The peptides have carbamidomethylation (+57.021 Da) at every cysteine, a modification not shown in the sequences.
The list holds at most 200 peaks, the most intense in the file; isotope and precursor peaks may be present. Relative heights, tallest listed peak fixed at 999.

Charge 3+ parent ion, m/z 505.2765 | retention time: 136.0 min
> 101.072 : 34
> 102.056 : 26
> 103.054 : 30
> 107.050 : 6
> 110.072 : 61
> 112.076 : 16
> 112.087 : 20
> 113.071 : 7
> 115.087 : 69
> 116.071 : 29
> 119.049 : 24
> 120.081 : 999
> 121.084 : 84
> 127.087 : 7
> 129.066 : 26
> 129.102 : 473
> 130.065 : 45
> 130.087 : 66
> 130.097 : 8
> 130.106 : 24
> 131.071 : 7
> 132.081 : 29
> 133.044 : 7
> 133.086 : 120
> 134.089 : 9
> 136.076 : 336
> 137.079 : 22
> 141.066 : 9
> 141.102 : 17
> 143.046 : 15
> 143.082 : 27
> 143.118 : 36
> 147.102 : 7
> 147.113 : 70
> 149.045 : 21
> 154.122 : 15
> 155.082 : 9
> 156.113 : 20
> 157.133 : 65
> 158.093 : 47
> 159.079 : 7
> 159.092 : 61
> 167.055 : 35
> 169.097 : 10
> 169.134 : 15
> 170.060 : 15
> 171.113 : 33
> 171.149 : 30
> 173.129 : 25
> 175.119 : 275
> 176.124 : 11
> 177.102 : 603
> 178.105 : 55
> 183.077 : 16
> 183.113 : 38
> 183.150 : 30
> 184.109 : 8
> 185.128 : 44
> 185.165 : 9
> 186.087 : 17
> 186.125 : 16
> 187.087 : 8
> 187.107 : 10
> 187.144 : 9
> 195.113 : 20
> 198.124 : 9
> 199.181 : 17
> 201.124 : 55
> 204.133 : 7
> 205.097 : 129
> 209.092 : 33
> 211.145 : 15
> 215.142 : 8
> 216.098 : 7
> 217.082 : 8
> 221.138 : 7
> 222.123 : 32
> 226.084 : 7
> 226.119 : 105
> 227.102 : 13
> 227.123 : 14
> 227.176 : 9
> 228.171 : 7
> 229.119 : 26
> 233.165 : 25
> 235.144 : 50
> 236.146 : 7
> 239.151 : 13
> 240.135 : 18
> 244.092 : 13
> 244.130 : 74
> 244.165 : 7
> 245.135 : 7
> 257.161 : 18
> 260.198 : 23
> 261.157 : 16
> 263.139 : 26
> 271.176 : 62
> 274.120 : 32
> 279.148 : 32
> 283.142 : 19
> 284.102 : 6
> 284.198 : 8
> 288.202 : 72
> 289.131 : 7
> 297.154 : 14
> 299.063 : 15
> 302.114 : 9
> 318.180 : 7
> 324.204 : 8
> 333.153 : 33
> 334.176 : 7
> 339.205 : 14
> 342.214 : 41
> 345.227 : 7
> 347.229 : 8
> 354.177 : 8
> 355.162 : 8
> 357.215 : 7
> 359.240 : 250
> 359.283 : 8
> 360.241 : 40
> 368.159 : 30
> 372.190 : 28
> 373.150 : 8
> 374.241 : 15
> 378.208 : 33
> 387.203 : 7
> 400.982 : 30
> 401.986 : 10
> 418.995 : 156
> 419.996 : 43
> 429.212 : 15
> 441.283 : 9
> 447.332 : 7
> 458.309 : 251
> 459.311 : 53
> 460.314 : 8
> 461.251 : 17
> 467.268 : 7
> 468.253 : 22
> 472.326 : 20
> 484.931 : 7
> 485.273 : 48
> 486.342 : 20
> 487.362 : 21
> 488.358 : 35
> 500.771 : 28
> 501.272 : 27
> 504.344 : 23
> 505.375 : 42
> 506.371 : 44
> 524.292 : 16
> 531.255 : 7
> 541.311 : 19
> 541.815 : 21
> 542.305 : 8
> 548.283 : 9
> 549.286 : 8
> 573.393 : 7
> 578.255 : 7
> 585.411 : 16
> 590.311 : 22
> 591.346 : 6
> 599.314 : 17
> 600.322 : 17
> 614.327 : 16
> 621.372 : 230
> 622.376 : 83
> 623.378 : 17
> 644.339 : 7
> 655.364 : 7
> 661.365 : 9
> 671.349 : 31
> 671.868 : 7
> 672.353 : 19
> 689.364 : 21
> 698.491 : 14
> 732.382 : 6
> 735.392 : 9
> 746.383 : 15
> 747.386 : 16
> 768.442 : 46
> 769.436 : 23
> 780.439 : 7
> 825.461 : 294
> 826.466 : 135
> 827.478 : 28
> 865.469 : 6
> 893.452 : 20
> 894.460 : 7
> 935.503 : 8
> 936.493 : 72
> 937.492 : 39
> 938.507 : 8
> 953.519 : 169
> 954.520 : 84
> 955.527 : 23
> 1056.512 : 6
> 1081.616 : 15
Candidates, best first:
- GFLDKQGFYVALR (0.99)
Modified residues: none
Elemental formula: C72H108N18O18
Monoisotopic mass: 1512.8089 Da
Precursor error: -0.8 ppm
Explained intensity: 64%
Backbone bonds with an ion: 11 of 12
Source protein: Epidermal growth factor receptor substrate 15-like 1 (EPS15L1, Q9UBC2)
Protein's organism: Homo sapiens
Precursor neutral mass: 1512.808 Da
Order taken from the database: G1-F2
Annotation: 175.119 [y1] | 288.202 [y2] | 359.240 [y3] | 458.309 [y4] | 621.372 [y5] | 768.442 [y6] | 825.461 [y7] | 953.519 [y8] | 1081.616 [y9] | 541.311 [y9^2+] | 655.364 [y11^2+] | 205.097 [b2] | 318.180 [b3] | 689.364 [b6] | 746.383 [b7] | 893.452 [b8] | 1056.512 [b9] | 158.093 [y1-17] | 271.176 [y2-17] | 342.214 [y3-17] | 441.283 [y4-17] | 936.493 [y8-17] | 590.311 [y10-17^2+] | 187.087 [b2-18] | 671.349 [b6-18] | 177.102 [a2] | 661.365 [a6] | 143.118 [int VA-28] | 157.133 [int AL-28] | 171.113 [int VA] | 185.128 [int AL] | 186.087 [int QG] | 201.124 [int LD-28] | 229.119 [int LD] | 233.165 [int FL-28] | 235.144 [int YV-28] | 244.130 [int DK] | 257.161 [int KQ] | 261.157 [int FL] | 263.139 [int YV] | 284.198 [int VAL] | 333.153 [int QGF] | 334.176 [int YVA] | 357.215 [int LDK] | 368.159 [int GFY] | 372.190 [int DKQ] | 429.212 [int DKQG] | 461.251 [int KQGF] | 485.273 [int LDKQ] | 101.072 [Imm-Q] | 112.087 [Imm-R-17] | 120.081 [Imm-F] | 136.076 [Imm-Y] | 121.084 [Imm-F M+1] | 137.079 [Imm-Y M+1] | 176.124 [y1 M+1] | 178.105 [a2 M+1] | 236.146 [int YV-28 M+1] | 245.135 [int DK M+1] | 360.241 [y3 M+1] | 459.311 [y4 M+1] | 460.314 [y4 M+2] | 541.815 [y9^2+ M+1] | 622.376 [y5 M+1] | 623.378 [y5 M+2] | 672.353 [b6-18 M+1] | 826.466 [y7 M+1] | 894.460 [b8 M+1] | 937.492 [y8-17 M+1] | 954.520 [y8 M+1] | 955.527 [y8 M+2]

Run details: Sample from Homo sapiens. Experimental condition: material: peripheral blood mononuclear cells; treatment: untreated control; extract: nuclear proteins; method: Q Exactive LC-MS/MS. Digestion: trypsin. For these spectra the fragmentation method was HCD.